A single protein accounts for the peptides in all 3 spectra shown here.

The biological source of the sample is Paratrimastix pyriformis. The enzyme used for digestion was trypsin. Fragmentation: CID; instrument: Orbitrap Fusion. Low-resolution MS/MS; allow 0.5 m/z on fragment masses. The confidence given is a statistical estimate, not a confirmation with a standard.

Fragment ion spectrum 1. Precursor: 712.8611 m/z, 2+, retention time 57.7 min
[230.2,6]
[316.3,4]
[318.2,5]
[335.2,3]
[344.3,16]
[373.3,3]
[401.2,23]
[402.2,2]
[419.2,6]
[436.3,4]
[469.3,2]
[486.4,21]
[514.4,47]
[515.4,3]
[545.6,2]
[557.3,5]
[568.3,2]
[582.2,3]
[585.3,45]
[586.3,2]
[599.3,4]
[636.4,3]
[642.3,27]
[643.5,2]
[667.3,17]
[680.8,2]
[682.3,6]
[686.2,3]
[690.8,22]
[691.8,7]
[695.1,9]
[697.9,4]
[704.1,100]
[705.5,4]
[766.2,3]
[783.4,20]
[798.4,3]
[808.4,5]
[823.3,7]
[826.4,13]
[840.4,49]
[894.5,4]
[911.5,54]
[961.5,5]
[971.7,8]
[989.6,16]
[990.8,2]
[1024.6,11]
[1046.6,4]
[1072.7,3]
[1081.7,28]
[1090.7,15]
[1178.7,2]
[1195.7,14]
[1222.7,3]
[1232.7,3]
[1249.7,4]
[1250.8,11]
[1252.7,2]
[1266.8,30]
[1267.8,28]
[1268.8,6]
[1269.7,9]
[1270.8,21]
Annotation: 316.3 (a1), 318.2 (y2-NH3), 335.2 (y2), 344.3 (b1), 373.3 (a2), 401.2 (b2), 402.2 (b2 iso1), 419.2 (y3-NH3), 436.3 (y3), 486.4 (a3), 514.4 (b3), 515.4 (b3 iso1), 557.3 (a4), 568.3 (b4-NH3), 582.2 (y4-NH3), 585.3 (b4), 586.3 (b4 iso1), 599.3 (y4), 642.3 (b5), 643.5 (b5 iso1), 686.2 (y5), 704.1 (parent-H2O(2+)), 783.4 (y6), 808.4 (b7-H2O), 823.3 (y7-NH3), 826.4 (b7), 840.4 (y7), 894.5 (y8-NH3), 911.5 (y8), 971.7 (b8-H2O), 989.6 (b8), 990.8 (b8 iso1), 1024.6 (y9), 1072.7 (b9-H2O), 1081.7 (y10), 1090.7 (b9), 1222.7 (a10), 1232.7 (b10-H2O), 1250.8 (b10)
Call: (+229.16)-NGLAGPSYTC(+57.02)R
ID confidence: confident, 99%
Lower-ranked matches: -

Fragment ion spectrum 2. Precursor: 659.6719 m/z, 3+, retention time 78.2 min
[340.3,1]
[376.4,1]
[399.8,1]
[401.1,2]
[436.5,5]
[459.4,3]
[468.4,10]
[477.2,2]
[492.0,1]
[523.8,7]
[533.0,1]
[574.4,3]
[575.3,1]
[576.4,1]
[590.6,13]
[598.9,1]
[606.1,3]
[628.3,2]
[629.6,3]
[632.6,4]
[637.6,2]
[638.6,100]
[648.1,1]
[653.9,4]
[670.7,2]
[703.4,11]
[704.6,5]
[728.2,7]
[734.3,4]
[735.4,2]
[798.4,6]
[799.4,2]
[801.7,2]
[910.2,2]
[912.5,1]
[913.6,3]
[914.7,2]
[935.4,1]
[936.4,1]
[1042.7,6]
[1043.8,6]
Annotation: 468.4 (y5(2+)), 523.8 (y6-H2O(2+)), 590.6 (b8(2+)), 653.9 (parent-H2O(3+)), 670.7 (b9(2+)), 703.4 (b4), 728.2 (b10(2+)), 798.4 (y4), 799.4 (y4 iso1), 913.6 (b6), 914.7 (b6 iso1), 1042.7 (b7)
Call: (+229.16)-SC(+57.02)IIPIEHC(+57.02)DM(+15.99)K(+229.16)
ID confidence: confident, 99%
Lower-ranked matches: -

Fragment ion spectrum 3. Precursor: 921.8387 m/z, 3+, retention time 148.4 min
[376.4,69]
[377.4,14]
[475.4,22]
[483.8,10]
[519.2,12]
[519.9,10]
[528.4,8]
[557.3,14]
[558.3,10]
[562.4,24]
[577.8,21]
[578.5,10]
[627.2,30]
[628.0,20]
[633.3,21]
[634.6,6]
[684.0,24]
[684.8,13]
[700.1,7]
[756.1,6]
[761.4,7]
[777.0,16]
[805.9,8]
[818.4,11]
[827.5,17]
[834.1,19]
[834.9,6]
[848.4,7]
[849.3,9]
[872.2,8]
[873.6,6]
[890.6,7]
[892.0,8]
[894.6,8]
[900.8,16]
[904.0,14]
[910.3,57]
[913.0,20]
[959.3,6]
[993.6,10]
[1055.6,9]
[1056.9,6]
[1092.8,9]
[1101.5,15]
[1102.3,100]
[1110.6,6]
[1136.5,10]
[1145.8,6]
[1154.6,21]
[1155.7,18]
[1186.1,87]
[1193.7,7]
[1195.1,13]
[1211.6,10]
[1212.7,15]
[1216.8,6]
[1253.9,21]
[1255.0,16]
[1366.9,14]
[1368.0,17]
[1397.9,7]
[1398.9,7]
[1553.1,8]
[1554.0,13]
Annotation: 376.4 (y1), 377.4 (y1 iso1), 475.4 (y2), 528.4 (b9(2+)), 557.3 (b3), 562.4 (y3), 577.8 (b10(2+)), 627.2 (b11(2+)), 633.3 (y4), 684.0 (b12(2+)), 756.1 (y11(2+)), 761.4 (y5), 777.0 (b13(2+)), 818.4 (b14-H2O(2+)), 827.5 (b14(2+)), 848.4 (y6), 890.6 (y14(2+)), 1055.6 (b9 or y18(2+)), 1092.8 (b19-H2O(2+)), 1101.5 (b19(2+)), 1110.6 (y8), 1154.6 (b10), 1155.7 (b10 iso1), 1193.7 (y9-H2O), 1195.1 (b21(2+)), 1211.6 (y9), 1366.9 (b12), 1397.9 (y10), 1398.9 (y10 iso1), 1553.1 (b13)
Call: (+229.16)-LDVPASATAVVLWTDM(+15.99)SQASVK(+229.16)
ID confidence: confident, 99%
Lower-ranked matches: -

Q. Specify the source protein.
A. Tenascin (PAPYR_951, A0ABQ8UT77).